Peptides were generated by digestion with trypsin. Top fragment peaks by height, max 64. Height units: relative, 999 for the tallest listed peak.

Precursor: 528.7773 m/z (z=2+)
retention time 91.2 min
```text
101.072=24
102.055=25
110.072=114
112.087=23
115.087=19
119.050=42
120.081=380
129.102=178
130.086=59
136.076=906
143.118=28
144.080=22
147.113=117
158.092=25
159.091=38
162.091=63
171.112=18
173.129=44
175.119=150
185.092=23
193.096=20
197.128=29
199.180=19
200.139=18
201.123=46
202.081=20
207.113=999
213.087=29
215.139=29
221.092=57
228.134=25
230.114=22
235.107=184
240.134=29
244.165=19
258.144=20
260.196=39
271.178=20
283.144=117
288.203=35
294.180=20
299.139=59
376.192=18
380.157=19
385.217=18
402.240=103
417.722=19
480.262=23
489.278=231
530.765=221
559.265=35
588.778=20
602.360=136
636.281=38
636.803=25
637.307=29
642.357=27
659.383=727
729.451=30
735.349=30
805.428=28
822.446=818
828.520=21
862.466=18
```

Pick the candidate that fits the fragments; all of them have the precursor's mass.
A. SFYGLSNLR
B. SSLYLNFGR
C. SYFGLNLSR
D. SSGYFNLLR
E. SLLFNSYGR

Choice A, SFYGLSNLR. Matching b and y ions: 7 for A, 1 for B, 4 for C, 2 for D and 2 for E.

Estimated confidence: high, 99%
Peak labels:
mz,ion
112.087,immonium R-NH3
120.081,immonium F
136.076,immonium Y
143.118,internal-GL-CO
158.092,y1-NH3
171.112,internal-GL
173.129,internal-LS-CO
175.119,y1
193.096,internal-YG-CO
200.139,internal-NL-CO
201.123,internal-LS
202.081,internal-SN
207.113,a2
221.092,internal-YG
228.134,internal-NL
235.107,b2
240.134,internal-GLS-H2O
258.144,internal-GLS
271.178,y2-NH3
288.203,y2
380.157,b3-H2O
385.217,y3-NH3
489.278,y4
602.360,y5
642.357,y6-NH3
659.383,y6
822.446,y7